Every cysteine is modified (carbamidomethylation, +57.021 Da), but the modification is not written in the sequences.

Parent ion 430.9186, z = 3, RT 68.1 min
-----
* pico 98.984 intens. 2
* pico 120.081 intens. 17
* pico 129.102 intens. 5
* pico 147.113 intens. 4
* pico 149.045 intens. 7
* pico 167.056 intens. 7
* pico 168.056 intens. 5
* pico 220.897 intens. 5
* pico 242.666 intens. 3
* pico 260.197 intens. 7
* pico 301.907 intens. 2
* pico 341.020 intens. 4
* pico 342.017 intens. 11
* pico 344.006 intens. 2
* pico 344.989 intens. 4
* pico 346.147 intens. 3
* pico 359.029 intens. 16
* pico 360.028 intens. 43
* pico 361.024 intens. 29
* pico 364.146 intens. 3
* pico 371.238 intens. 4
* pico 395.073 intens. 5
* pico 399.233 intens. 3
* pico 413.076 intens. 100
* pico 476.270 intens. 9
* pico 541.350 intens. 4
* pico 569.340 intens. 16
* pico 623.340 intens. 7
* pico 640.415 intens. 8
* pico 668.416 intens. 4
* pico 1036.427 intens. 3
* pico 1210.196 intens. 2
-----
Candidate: IREIGVFSELK (almost certain)
Formula: C59H99N15O17 | Monoisotopic mass: 1289.7343 Da | Mass error: -0.3 ppm | Bond coverage: 6 of 10 | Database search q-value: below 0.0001
Peaks accounted for: 120.08 = immonium F, 129.10 = y1-H2O+, 147.11 = y1+, 260.20 = y2+, 371.24 = a3+, 399.23 = b3+, 476.27 = y4+, 569.34 = b5+, 623.34 = y5+, 640.42 = a6+, 668.42 = b6+

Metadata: The study's record names Streptococcus pneumoniae TIGR4 and Streptococcus pneumoniae D39. The sample: strain: TIGR4; genotype: wild type; material: cell lysate; extract: size-exclusion fractions 4-5, >10 kDa, SDS-PAGE band. Cleaved with trypsin. Analysis was carried out on Q Exactive HF.